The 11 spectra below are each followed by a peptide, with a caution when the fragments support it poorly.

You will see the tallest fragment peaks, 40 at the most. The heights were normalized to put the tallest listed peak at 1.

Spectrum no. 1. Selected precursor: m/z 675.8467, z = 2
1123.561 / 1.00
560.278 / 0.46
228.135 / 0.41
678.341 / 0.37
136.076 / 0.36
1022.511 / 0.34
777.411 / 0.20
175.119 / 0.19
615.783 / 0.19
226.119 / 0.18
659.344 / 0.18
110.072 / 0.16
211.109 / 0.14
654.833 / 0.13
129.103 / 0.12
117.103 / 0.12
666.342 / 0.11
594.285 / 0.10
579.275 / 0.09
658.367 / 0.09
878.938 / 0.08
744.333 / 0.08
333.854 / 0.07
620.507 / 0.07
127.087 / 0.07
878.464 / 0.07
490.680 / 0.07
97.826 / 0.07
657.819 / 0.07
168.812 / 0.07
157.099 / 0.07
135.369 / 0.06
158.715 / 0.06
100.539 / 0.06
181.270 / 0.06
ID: VQTGSTVVS[Formyl]TSTR (outside chance); or VQTGSTVVSTS[Formyl]TR (outside chance); or VQTGSTVVSTST[Formyl]R (outside chance); or VQTGSTVVST[Formyl]STR (outside chance)
The fragments leave the site open.
Assignments (top candidate):
ion	m/z
y1	175.119
y5	579.275
y6	678.341
y7	777.411
y8	878.464
y10	1022.511
y11	1123.561
b2	228.135
b2-NH3	211.109

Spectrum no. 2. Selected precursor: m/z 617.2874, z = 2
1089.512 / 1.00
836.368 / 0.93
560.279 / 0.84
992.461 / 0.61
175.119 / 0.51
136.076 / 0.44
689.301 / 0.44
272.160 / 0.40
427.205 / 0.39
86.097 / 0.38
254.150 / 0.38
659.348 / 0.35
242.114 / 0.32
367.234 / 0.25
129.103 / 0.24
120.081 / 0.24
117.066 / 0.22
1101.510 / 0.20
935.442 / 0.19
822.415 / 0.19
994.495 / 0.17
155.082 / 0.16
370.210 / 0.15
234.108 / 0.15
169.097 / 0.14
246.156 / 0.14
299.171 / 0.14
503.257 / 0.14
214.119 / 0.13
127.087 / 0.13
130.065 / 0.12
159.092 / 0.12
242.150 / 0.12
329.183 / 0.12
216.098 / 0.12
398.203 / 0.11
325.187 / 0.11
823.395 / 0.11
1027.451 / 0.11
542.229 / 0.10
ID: [Carbamidomethyl]-SPGVFFDHDR (favoured)
Assignments:
ion	m/z
y1	175.119
y3	427.205
y4	542.229
y5	689.301
y6	836.368
y7	935.442
y8	992.461
y9	1089.512
b2	242.114
b4	398.203
a1	117.066
a2	214.119
a4	370.210
internal PG-CO	127.087
internal PG	155.082
internal PGV	254.150
imm(F)	120.081

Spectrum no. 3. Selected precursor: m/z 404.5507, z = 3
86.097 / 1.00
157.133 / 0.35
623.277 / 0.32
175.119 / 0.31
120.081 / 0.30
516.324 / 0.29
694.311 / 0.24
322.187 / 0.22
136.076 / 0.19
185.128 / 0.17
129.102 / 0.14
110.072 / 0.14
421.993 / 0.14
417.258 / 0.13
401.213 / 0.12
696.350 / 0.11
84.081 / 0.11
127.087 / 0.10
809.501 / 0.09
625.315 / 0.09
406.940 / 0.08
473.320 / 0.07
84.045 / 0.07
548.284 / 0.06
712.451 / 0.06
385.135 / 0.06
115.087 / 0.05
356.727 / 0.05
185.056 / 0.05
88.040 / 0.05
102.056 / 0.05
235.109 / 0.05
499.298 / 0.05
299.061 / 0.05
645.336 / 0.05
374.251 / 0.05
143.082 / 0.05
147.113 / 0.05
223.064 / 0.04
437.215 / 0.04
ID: DDTAPPVVAK[Carbamyl]R (probable)
Intensity explained: 19%
Assignments:
ion	m/z
y1	175.119
y3	417.258
y4	516.324
y6	712.451
y6 2+	356.727
y7	809.501
y4-NH3	499.298
b4-H2O	385.135
a1	88.040

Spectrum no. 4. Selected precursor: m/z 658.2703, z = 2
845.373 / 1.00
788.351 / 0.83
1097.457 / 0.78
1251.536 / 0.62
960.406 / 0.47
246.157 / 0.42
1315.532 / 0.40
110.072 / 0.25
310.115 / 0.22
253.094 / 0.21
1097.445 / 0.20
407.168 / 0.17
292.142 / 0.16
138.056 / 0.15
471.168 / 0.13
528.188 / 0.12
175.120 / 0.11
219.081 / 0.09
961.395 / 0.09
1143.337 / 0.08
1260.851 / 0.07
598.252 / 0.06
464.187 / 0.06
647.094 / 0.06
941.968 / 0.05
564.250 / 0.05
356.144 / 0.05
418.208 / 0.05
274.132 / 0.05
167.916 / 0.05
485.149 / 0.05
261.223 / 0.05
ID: AM[Oxidation]HDPSQDD[Carbamidomethyl]AR (favoured)
Assignments:
ion	m/z
y1	175.120
y2	246.157
y3	418.208
y7	845.373
y8	960.406
y9	1097.457
b2	219.081
b3	356.144
b4	471.168
b3-CH4SO	292.142
b4-CH4SO	407.168
p	1315.532
internal HD	253.094
imm(H)	110.072

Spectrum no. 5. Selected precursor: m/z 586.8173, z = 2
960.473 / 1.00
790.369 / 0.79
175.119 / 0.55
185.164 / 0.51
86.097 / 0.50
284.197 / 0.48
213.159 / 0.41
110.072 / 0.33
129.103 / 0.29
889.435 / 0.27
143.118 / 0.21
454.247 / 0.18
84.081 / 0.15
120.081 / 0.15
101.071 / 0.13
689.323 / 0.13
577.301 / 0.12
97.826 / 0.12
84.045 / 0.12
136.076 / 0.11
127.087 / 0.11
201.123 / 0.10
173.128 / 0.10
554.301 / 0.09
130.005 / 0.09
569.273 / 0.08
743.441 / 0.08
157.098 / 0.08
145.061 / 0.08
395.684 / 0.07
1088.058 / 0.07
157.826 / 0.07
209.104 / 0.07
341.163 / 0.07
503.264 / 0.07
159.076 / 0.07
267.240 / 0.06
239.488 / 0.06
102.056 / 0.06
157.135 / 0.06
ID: VLAVTE[Carbamidomethyl]AEQR (favoured); or VLAVTEAE[Carbamidomethyl]QR (outside chance)
The fragments leave the site open.
Assignments (top candidate):
ion	m/z
y1	175.119
y4	503.264
y5	689.323
y6	790.369
y6 2+	395.684
y7	889.435
y8	960.473
b2	213.159
b3	284.197
a2	185.164
internal VT-CO	173.128
internal VT	201.123
imm(E-H2O)	84.045
imm(L/I)	86.097
imm(Q)	101.071
imm(E)	102.056

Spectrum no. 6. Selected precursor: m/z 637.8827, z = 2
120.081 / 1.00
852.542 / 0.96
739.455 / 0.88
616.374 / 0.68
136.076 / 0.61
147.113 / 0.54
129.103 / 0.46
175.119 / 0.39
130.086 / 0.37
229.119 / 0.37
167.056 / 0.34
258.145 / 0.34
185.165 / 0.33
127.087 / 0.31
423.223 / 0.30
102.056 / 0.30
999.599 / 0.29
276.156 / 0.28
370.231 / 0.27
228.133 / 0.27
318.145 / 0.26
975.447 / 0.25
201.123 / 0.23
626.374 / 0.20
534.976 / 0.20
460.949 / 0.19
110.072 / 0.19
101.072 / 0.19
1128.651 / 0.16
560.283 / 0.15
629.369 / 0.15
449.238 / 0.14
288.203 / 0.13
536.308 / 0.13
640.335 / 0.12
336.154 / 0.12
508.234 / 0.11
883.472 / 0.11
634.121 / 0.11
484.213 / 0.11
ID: RK[Carbamyl]NIALIFEK (probable)
Intensity explained: 55%
Assignments:
ion	m/z
y1	147.113
y2	276.156
y3	423.223
y4	536.308
b5	626.374
b6	739.455
b6 2+	370.231
b7	852.542
b8	999.599
b9	1128.651
y1-H2O	129.103
y1-NH3	130.086
y2-H2O	258.145
p-NH3 2+	629.369
internal NI	228.133
imm(E)	102.056
imm(F)	120.081

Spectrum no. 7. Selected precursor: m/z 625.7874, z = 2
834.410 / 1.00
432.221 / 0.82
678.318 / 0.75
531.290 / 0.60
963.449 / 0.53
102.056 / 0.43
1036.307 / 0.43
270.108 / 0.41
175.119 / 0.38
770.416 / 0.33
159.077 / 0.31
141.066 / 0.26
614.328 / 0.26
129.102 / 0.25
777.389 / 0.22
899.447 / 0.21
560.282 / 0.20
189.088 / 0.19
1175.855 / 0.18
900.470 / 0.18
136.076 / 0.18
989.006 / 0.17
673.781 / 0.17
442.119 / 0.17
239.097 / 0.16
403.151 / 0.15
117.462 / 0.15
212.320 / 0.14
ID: ASEEGVM[Oxidation]VAE[Carbamidomethyl]R (favoured)
Assignments:
ion	m/z
y1	175.119
y3	432.221
y4	531.290
y5	678.318
y6	777.389
y7	834.410
y8	963.449
b2	159.077
y5-CH4SO	614.328
y7-CH4SO	770.416
b2-H2O	141.066
b3-H2O	270.108
imm(E)	102.056

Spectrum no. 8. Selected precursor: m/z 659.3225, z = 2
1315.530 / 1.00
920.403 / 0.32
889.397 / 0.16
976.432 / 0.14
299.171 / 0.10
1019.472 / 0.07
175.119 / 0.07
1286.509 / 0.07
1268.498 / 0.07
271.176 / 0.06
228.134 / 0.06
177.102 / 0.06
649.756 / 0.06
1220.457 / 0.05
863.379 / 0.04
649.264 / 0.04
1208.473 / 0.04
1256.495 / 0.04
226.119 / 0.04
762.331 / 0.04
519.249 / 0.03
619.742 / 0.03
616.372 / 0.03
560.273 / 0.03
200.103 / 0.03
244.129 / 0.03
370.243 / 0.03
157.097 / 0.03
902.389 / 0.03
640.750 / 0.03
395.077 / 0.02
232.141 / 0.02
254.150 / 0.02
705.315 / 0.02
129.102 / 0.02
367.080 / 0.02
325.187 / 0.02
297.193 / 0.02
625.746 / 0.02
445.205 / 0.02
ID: VGAAVGTGADTGE[Carbamidomethyl]R (uncertain); or VGAAVGTGAD[Carbamidomethyl]TGER (outside chance)
The fragments leave the site open.
Assignments (top candidate):
ion	m/z
y1	175.119
y4	519.249
y6	705.315
y7	762.331
y8	863.379
y9	920.403
y10	1019.472
b2	157.097
b3	228.134
b4	299.171
y9-H2O	902.389
a2	129.102
a4	271.176
internal GAA	200.103

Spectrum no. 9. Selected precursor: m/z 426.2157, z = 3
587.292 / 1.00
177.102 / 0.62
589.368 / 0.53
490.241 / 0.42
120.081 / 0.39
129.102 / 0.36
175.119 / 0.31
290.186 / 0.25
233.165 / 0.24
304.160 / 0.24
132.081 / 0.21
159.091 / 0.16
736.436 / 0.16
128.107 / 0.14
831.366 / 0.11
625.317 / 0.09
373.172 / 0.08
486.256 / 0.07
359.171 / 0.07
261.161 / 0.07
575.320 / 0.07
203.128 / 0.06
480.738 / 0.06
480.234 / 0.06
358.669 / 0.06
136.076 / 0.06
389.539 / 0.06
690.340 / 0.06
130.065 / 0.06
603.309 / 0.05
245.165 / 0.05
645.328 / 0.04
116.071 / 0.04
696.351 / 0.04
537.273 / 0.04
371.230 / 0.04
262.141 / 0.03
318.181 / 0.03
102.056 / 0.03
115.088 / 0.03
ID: [Carbamidomethyl]-FLKEDPWER (favoured)
Assignments:
ion	m/z
y1	175.119
y2	304.160
y3	490.241
y4	587.292
y6	831.366
y7 2+	480.234
b2	318.181
b4	575.320
b5	690.340
a1	177.102
a2	290.186
internal LKE	371.230
internal KED	373.172
internal LKED	486.256
imm(E)	102.056
imm(F)	120.081
imm(W)	159.091
y7 2+ isotope	480.738

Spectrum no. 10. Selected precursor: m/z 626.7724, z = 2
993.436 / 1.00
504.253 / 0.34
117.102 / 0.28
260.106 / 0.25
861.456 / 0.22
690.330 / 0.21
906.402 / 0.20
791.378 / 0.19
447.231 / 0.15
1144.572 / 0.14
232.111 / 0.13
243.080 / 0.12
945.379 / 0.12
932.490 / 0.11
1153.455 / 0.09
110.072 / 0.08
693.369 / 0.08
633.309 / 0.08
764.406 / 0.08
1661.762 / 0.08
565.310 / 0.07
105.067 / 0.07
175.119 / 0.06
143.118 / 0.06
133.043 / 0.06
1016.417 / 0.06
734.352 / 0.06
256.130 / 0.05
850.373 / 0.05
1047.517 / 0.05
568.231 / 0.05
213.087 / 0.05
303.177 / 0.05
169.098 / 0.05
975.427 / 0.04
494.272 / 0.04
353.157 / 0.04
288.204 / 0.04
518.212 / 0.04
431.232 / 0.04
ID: no reliable match

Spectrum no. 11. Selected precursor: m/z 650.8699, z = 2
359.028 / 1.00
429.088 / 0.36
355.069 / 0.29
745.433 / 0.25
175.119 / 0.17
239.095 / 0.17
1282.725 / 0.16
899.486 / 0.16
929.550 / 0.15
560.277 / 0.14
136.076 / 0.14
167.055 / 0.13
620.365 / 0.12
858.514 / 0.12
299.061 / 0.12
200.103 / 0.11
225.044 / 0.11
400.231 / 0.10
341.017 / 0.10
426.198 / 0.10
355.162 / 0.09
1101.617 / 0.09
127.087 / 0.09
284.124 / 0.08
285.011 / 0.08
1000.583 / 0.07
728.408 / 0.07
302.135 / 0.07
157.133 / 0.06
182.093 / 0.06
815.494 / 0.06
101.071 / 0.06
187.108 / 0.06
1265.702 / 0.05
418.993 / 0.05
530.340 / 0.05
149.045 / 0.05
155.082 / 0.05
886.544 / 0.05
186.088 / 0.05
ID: QATAALSQALK[Carbamyl]R (probable)
Intensity explained: 28%
Assignments:
ion	m/z
y1	175.119
y4	530.340
y6	745.433
y7	858.514
y8	929.550
y9	1000.583
y10	1101.617
b2	200.103
y6-NH3	728.408
b2-H2O	182.093
b3-NH3	284.124
b4-NH3	355.162
b5-NH3	426.198
a1	101.071

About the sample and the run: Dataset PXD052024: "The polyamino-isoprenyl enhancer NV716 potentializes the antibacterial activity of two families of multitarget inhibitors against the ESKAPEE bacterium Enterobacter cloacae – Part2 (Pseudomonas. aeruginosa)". The sample material stems from Pseudomonas aeruginosa BWHPSA046. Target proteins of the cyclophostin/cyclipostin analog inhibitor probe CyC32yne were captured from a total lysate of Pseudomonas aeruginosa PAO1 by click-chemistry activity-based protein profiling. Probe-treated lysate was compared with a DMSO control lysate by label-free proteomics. Protease for the digest: trypsin. Source instrument: Q Exactive Plus. Fragment peaks have been charge-reduced to 1+ wherever their charge could be determined.